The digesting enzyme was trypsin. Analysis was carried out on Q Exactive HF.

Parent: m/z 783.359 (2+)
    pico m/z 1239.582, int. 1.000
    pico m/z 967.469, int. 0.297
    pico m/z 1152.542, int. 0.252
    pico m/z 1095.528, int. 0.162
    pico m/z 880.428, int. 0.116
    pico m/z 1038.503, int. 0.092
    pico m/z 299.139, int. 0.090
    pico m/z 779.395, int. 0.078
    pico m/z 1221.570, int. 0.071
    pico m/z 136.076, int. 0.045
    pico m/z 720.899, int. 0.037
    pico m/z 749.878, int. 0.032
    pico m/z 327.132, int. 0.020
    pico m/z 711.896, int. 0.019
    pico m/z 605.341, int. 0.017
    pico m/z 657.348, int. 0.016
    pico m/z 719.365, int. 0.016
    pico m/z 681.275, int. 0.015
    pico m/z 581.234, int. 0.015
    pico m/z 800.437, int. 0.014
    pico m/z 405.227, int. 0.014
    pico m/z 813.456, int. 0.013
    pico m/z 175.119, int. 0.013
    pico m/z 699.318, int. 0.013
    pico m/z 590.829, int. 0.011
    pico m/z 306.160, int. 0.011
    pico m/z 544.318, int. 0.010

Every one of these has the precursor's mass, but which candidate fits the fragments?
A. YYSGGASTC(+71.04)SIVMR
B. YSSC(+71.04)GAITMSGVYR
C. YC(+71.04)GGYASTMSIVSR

Best fit: A

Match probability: 90%
Annotation: y1 at 175.119 | y2 at 306.160 | y3 at 405.227 | y5 at 605.341 | y6 at 779.395 | y7 at 880.428 | y8 at 967.469 | y9 at 1038.503 | y10 at 1095.528 | y11 at 1152.542 | y12 at 1239.582 | b2 at 327.132 | y12-H2O at 1221.570 | b6-H2O at 581.234 | a2 at 299.139 | imm(Y) at 136.076